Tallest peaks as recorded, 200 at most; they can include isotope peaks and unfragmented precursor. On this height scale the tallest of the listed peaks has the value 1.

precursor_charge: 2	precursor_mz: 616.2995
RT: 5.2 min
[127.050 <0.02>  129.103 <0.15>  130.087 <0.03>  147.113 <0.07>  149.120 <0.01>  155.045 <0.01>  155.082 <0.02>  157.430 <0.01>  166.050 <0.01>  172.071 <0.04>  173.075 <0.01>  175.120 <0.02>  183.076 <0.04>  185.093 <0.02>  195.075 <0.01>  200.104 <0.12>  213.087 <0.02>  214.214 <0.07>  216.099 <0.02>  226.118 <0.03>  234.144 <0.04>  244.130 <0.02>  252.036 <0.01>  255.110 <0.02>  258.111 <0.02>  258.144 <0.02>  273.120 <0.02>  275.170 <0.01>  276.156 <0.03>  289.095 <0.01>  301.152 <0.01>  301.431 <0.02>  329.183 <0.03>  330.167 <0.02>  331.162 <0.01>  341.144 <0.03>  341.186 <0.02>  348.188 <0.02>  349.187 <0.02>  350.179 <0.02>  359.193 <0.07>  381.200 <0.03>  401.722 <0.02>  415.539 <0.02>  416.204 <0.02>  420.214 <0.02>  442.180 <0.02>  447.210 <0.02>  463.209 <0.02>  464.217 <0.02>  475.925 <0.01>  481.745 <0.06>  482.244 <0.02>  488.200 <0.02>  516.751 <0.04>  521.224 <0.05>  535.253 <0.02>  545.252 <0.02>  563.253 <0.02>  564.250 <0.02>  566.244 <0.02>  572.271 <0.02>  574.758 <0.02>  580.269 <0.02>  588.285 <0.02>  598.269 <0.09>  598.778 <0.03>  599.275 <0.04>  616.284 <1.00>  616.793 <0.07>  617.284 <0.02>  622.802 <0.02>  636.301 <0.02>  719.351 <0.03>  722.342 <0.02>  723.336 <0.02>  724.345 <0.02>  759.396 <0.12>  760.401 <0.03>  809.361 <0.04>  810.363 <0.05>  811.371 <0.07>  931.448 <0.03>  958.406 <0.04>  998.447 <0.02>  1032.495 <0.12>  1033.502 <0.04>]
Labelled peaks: 147.113 [y1+], 234.144 [y2+], 420.214 [y4+], 759.396 [y7+], 931.448 [y9+], 1032.495 [y10+], 516.751 [y10++], 200.104 [b2+], 301.152 [b3+], 998.447 [b10+], 129.103 [y1-H2O+], 130.087 [y1-NH3+], 572.271 [y11-NH3++], 183.076 [b2-NH3+], 341.144 [b4-NH3+], 760.401 [y7+ 13C], 1033.502 [y10+ 13C]
Best match: AQTGDPNKGESK
Estimated probability: 99%
Modifications: none | Chemical formula: C49H82N16O21 | Calculated mass: 1230.5840 Da | Precursor mass error: +0.3 ppm | Share of listed intensity explained: 25% | Bond coverage: 6 of 11 | From protein: Carboxylic ester hydrolase (cel.1, Q7SXC0) | Neutral mass: 1230.584 Da

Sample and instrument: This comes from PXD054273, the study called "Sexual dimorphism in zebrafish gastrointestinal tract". The material is from Danio rerio. The sample: material: gastrointestinal tract. Protease used: trypsin. Precursors were fragmented using HCD; instrument: Q Exactive HF.